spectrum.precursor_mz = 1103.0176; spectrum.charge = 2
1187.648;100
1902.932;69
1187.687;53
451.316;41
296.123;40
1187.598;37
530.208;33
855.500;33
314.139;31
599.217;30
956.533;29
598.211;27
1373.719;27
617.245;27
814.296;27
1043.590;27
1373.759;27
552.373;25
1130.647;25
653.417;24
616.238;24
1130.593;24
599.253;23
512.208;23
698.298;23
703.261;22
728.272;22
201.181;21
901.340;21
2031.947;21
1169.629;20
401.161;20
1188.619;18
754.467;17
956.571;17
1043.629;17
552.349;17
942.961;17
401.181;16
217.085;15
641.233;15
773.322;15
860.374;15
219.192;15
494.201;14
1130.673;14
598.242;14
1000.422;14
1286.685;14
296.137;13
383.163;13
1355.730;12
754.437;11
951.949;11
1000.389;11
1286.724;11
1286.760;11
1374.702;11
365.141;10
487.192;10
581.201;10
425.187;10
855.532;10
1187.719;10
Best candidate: [Acetyl]-MEPSESESVGSSTTTTTK[iTRAQ8plex]
Certainty: 0.99
Theoretical neutral mass: 2204.0309 Da; Error: -4.6 ppm; Cleavages seen: 16 of 17; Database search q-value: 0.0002; Measured neutral mass: 2204.021 Da; Order not shown by the fragments: P3-S4
Fragment assignments: 1187.648 is y9; 1902.932 is y16; 451.316 is y1; 296.123 is int. EPS-H2O; 530.208 is int. PSESE; 855.500 is y5; 314.139 is int. EPS; 598.211 is b5-H2O; 617.245 is int. PSESES; 814.296 is b7-H2O; 1043.590 is y7; 1373.759 is y11; 552.373 is y2; 1130.647 is y8; 653.417 is y3; 616.238 is b5; 703.261 is b6; 901.340 is b8-H2O; 2031.947 is y17; 1169.629 is y9-H2O; 754.467 is y4; 956.571 is y6; 942.961 is y16-H2O(2+); 217.085 is int. SE; 1355.730 is y11-H2O; 951.949 is y16(2+); 1000.389 is b9-H2O; 1286.724 is y10; 487.192 is b4

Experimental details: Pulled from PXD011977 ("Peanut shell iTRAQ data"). The sample originates from Arachis hypogaea. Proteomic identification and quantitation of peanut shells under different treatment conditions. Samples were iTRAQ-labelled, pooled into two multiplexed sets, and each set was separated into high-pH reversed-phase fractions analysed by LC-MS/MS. Sample conditions: run type: fraction series; material: shell; extract: high-pH reversed-phase peptide fraction; itraq channels: mixed treatment conditions. Proteins were cut into peptides with trypsin. The spectra were recorded on TripleTOF 5600.